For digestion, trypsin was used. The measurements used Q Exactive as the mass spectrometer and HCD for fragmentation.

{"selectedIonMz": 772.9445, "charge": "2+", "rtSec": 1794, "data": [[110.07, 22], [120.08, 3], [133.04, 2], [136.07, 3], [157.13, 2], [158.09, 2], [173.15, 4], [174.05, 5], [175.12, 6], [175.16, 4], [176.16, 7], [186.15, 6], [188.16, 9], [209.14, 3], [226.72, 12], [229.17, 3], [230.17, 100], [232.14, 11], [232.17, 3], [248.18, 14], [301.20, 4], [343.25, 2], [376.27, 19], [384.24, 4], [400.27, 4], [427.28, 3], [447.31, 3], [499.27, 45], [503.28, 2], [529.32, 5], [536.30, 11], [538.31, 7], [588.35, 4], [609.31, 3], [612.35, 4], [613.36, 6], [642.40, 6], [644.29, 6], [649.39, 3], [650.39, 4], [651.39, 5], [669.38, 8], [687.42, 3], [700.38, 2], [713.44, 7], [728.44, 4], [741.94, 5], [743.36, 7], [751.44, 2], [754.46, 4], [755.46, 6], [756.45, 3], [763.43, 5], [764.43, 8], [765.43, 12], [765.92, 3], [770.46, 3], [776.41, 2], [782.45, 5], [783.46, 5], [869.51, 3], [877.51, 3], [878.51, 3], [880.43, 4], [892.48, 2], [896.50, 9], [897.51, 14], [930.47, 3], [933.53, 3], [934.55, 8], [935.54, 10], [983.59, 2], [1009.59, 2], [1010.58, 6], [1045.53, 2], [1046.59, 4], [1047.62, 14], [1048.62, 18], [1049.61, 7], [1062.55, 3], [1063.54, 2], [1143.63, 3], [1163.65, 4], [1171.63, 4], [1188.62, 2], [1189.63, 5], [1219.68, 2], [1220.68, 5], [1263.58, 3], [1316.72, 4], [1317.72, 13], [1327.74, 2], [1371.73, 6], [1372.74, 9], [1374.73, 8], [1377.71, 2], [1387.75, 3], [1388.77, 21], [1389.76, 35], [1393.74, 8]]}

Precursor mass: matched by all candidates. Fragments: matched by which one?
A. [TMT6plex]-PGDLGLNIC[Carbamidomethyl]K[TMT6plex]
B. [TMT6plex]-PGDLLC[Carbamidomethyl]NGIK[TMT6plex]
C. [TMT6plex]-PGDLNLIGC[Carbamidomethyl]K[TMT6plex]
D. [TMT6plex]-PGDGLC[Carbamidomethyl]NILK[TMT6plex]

The answer is A, [TMT6plex]-PGDLGLNIC[Carbamidomethyl]K[TMT6plex]. Matched ions (b and y): 13 for A, 6 for B, 8 for C and 5 for D.

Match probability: 99%
Fragment annotation:
230.17 → tag ion
499.27 → b(3)
376.27 → y(1)
536.30 → y(2)
896.50 → b(7)
669.38 → b(5)
764.43 → precursor-NH3^2
763.43 → y(4)
782.45 → b(6)
754.46 → a(6)
612.35 → b(4)
1046.59 → y(7)
384.24 → b(2)
933.53 → y(6)
1143.63 → y(8)-H2O
649.39 → y(3)
133.04 → immonium C(cam)
1009.59 → b(8)